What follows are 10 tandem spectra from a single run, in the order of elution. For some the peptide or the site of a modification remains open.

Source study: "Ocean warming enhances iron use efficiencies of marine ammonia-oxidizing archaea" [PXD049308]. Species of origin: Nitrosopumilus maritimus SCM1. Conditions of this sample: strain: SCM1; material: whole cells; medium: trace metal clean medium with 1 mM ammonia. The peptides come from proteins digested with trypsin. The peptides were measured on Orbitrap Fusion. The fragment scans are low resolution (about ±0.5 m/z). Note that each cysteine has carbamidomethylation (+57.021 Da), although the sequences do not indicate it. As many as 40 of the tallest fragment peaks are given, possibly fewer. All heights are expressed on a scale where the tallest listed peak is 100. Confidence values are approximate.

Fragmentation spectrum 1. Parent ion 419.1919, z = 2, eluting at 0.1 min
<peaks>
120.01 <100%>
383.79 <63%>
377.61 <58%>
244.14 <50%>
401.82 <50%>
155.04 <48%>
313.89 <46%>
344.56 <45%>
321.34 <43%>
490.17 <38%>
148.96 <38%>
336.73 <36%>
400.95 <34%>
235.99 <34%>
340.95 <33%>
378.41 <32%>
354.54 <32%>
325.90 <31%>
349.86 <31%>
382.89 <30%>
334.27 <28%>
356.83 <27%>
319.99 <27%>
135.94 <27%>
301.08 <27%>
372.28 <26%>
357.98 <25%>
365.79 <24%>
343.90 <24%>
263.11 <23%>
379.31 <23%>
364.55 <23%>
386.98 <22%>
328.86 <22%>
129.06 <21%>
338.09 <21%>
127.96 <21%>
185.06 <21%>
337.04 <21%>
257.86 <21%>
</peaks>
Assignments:
490.17,y4
129.06,y1-H2O
120.01,immonium F
Candidate: EAFDNNK
Certainty: 0.45

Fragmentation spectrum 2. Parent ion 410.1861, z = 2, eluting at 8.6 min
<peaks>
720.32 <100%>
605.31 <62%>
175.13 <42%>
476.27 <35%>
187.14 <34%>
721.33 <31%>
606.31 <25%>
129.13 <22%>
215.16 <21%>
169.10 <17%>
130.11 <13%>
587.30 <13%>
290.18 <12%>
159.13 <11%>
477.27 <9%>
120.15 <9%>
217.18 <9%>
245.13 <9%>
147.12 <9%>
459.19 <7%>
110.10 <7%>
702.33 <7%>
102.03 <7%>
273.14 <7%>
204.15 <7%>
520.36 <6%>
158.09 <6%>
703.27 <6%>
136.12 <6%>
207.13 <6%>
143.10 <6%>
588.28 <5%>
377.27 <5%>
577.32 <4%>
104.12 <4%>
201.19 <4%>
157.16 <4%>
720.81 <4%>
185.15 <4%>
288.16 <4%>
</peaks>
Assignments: none
Candidate: unknown

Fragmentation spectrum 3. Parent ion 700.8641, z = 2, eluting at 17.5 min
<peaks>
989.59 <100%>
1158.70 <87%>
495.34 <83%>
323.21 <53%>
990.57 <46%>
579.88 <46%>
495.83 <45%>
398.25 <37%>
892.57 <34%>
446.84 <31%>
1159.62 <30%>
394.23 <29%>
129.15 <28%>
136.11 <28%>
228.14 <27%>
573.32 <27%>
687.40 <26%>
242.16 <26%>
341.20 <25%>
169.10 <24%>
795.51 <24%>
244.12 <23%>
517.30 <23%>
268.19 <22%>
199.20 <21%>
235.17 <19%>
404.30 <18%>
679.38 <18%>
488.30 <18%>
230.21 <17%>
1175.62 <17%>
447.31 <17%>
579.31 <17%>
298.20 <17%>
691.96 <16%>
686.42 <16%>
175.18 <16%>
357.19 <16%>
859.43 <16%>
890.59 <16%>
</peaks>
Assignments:
404.30,y4
517.30,y5 +I
129.15,y1-H2O
579.31,b5-H2O
691.96,p-H2O++
Candidate: EEPLQMRIGEAK
Certainty: 0.50

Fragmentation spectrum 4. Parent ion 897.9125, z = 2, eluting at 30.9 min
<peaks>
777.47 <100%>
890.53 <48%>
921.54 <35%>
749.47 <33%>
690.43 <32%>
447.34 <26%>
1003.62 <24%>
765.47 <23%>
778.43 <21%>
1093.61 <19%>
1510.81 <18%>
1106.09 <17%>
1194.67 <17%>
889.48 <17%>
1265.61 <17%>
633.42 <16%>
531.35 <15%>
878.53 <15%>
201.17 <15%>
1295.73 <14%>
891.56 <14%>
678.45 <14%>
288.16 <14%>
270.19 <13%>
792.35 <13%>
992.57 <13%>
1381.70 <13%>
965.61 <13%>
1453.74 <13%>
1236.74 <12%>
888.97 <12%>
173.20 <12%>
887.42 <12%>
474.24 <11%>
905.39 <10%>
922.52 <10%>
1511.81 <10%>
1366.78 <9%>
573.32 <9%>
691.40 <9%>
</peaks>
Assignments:
992.57,y8
888.97,p-H2O++
Candidate: IYEPDANRDSKDEDK
Certainty: 0.55

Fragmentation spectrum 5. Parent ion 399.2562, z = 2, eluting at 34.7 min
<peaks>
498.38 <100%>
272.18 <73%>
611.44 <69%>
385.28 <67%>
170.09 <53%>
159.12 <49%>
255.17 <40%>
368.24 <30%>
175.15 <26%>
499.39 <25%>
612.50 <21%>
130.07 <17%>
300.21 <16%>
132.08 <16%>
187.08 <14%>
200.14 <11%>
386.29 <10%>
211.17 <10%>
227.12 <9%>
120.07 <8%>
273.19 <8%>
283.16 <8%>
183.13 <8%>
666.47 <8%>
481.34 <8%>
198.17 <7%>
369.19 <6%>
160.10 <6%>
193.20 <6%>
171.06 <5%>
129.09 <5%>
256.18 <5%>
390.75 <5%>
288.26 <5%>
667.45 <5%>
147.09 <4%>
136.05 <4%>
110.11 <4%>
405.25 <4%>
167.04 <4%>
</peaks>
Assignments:
147.09,y1 +K
200.14,b2 +KA
129.09,y1-H2O
130.07,y1-NH3
481.34,y4-H2O
183.13,b2-NH3
110.11,immonium H
Candidate: KAVKHSK
Certainty: 0.30

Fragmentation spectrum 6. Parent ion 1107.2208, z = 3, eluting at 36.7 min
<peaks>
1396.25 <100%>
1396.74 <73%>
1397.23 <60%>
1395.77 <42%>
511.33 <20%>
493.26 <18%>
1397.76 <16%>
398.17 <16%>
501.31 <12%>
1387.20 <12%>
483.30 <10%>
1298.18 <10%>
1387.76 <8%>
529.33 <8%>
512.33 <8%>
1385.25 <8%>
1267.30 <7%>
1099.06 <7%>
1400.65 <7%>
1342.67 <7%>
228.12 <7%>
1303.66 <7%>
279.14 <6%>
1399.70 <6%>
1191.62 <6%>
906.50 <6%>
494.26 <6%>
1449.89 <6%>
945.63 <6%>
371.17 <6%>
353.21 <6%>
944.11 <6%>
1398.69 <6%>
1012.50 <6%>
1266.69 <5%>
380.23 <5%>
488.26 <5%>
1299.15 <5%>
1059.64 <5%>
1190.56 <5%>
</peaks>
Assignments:
483.30,y8++
1012.50,y27+++
1191.62,a11
Candidate: DIGVVWDSPYSQILDSSNGIAHSKWFVNGK
Certainty: 0.35

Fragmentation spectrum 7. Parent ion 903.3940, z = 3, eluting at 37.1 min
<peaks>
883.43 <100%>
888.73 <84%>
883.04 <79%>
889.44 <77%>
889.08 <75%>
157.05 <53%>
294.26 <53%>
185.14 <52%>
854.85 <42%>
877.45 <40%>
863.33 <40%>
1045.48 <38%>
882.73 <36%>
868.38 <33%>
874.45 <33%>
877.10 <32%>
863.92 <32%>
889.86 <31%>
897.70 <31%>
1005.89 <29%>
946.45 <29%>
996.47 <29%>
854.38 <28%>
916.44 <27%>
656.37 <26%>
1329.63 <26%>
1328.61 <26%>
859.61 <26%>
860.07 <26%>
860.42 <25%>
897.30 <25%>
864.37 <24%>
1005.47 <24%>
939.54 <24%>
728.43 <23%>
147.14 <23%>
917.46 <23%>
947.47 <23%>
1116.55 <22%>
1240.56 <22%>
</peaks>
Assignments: none
Candidate: no confident match

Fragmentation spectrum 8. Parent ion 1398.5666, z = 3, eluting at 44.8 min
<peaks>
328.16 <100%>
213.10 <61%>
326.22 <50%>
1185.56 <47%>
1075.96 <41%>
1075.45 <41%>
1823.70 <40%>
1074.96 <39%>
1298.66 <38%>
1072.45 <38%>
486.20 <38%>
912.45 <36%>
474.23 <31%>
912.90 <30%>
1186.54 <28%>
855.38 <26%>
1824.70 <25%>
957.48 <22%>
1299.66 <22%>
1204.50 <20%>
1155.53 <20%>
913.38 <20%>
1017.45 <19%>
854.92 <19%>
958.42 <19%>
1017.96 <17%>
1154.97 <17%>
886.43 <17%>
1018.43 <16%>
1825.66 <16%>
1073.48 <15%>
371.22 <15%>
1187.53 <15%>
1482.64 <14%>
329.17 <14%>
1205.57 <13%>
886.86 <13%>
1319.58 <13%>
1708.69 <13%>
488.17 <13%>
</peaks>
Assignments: none
Candidate: not identified

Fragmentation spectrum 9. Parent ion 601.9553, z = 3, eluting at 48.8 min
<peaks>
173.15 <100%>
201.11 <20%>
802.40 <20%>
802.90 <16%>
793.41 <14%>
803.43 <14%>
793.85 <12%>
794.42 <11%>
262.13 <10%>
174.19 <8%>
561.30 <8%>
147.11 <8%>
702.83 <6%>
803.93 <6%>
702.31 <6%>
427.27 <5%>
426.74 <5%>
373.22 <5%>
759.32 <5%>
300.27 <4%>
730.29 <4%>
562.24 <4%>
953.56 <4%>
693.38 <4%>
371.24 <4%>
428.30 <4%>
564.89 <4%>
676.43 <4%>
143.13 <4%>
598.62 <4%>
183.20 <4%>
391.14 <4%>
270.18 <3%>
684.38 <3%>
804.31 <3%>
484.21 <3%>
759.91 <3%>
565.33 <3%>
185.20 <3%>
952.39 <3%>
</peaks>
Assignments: none
Candidate: unknown

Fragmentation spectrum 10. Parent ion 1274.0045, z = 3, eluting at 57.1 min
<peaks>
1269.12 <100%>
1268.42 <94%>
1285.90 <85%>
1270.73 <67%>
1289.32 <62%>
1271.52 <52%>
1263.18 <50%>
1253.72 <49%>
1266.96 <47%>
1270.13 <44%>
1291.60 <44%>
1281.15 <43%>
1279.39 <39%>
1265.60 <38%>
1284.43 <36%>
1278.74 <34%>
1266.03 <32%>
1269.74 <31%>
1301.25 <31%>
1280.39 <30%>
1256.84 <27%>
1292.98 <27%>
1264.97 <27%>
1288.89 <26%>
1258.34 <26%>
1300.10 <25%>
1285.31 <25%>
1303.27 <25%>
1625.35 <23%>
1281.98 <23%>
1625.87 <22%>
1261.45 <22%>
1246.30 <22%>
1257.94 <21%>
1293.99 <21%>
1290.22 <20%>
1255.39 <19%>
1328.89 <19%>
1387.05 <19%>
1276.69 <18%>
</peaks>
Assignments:
1276.69,b22++
Candidate: IPIKYLEFISDAIIHVLHSKHPGDFGADAQGAMTK
Certainty: 0.25